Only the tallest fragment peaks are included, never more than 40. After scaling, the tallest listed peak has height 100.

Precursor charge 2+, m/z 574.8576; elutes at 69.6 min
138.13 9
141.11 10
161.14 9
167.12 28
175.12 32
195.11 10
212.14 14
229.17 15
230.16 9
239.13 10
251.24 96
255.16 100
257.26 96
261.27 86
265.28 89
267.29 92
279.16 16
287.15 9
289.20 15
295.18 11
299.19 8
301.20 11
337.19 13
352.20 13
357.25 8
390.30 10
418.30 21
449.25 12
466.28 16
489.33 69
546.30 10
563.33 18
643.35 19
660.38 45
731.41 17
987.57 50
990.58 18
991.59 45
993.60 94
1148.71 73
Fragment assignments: 175.12 y1+, 466.28 y4+, 563.33 y5+, 660.38 y6+, 731.41 y7+, 418.30 b1+, 489.33 b2+, 352.20 y3-NH3+, 449.25 y4-NH3+, 546.30 y5-NH3+, 643.35 y6-NH3+, 390.30 a1+, 1148.71 parent+
Ranked matches:
1. (tmtpro)-LAPPPPPR (99%)
Mods: a TMTpro tag on the N-terminus | Formula: C48[13C]7H90N12[15N]2O12 | Monoisotopic mass: 1147.7038 Da | Precursor mass error: -2.8 ppm | Matched intensity: 27% | Backbone bonds with an ion: 5 of 7 | Neutral mass: 1147.701 Da

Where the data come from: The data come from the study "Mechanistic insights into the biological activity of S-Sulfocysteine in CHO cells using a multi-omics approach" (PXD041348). Material from Cricetulus griseus was analysed. Recorded for this sample: run type: fraction series; strain: CHO-K1 GS; material: cells; extract: tryptic peptides, high pH reversed-phase fraction; fraction: fraction 3. For digestion, trypsin was used. Source instrument: timsTOF Pro.